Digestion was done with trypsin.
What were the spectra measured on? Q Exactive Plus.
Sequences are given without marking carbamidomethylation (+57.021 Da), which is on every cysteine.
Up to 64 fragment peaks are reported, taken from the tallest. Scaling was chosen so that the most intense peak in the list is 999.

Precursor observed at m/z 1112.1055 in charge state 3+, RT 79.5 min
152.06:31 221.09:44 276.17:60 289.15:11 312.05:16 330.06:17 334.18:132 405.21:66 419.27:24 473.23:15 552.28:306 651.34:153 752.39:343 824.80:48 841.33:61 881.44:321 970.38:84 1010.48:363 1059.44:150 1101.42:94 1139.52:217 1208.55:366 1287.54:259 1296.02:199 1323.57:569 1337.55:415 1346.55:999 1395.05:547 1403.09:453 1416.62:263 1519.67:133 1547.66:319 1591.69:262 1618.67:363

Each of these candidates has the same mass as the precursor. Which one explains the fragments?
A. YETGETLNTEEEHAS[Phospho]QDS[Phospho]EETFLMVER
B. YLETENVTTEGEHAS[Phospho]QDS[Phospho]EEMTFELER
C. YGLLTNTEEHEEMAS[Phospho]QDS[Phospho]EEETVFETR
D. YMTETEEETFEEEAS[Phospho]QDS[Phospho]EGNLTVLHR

C: YGLLTNTEEHEEMAS[Phospho]QDS[Phospho]EEETVFETR. Totals of matched b and y ions: 0 for A, 0 for B, 12 for C and 0 for D.

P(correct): 98%
Annotation:
* 221.09 = b2
* 276.17 = y2
* 334.18 = b3
* 405.21 = y3
* 552.28 = y4
* 651.34 = y5
* 752.39 = y6
* 881.44 = y7
* 1010.48 = y8
* 1139.52 = y9
* 1208.55 = y10-H3PO4
* 1323.57 = y11-H3PO4
* 1416.62 = b12
* 1519.67 = a13
* 1547.66 = b13